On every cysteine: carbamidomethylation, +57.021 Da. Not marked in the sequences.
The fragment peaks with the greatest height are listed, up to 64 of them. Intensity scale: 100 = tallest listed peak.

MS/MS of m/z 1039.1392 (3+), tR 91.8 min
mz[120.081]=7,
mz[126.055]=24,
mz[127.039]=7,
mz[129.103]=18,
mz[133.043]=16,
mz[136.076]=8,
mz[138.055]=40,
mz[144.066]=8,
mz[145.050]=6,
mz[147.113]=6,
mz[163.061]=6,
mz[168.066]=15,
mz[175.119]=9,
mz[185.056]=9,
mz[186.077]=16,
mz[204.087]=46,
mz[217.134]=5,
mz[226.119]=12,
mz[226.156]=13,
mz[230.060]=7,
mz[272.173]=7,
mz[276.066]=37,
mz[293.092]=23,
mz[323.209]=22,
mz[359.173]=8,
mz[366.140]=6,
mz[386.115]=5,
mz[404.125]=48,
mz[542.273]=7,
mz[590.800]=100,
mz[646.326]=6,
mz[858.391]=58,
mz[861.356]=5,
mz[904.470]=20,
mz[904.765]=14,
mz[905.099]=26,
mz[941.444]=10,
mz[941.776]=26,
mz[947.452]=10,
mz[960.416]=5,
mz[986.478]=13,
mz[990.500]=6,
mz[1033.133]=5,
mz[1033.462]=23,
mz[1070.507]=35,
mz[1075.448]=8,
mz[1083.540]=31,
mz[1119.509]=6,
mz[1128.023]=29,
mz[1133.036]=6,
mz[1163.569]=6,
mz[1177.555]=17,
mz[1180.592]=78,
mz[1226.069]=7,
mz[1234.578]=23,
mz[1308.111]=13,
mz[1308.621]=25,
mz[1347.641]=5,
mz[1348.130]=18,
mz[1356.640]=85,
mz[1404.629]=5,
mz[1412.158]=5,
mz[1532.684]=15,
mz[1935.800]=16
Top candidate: CDQPFNVDCGDRTELQPPKPNSQCPR
Probability correct: 0.99
Elemental formula: C127H199N41O45S3; Intensity explained: 72%; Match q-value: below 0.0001; Source protein: Chitin-binding type-2 domain-containing protein (101739926, A0A8R2AIH9); Species: Bombyx mori; Measured neutral mass: 3114.396 Da; Stretches of unproven order: C1-D2, G10-D11, R12-Q16, P20-C24
Fragment assignments: 120.08 -> imm(F), 133.04 -> a1, 175.12 -> y1, 226.12 -> internal-QP, 226.16 -> internal-PK, 272.17 -> y2, 276.07 -> b2, 323.21 -> internal-PPK, 359.17 -> internal-PFN, 386.12 -> b3-H2O, 404.13 -> b3, 542.27 -> y9++, 590.80 -> y10++, 858.39 -> y7, 861.36 -> b7, 904.47 -> y15++, 904.77 -> y23+++, 905.10 -> y23+++ isotope, 947.45 -> y24+++, 986.48 -> y8, 990.50 -> y17++, 1033.13 -> p-H2O+++, 1033.46 -> p-NH3+++, 1070.51 -> y18++, 1083.54 -> y9, 1119.51 -> y19-NH3++, 1128.02 -> y19++, 1163.57 -> y10-NH3, 1177.56 -> y20++, 1180.59 -> y10, 1226.07 -> y21-NH3++, 1234.58 -> y21++, 1308.11 -> y22++, 1308.62 -> y22++ isotope, 1347.64 -> y23-H2O++, 1348.13 -> y23-NH3++, 1356.64 -> y23++, 1412.16 -> y24-NH3++, 1935.80 -> b16

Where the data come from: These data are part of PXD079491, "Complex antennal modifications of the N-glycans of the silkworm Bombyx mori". Taxonomy: Bombyx mori. Conditions of this sample: extract: HILIC glycopeptide enrichment, trypsin in-solution digest. Digestion protease: trypsin. The peptide ions were fragmented by HCD; the mass spectrometer was Q Exactive HF.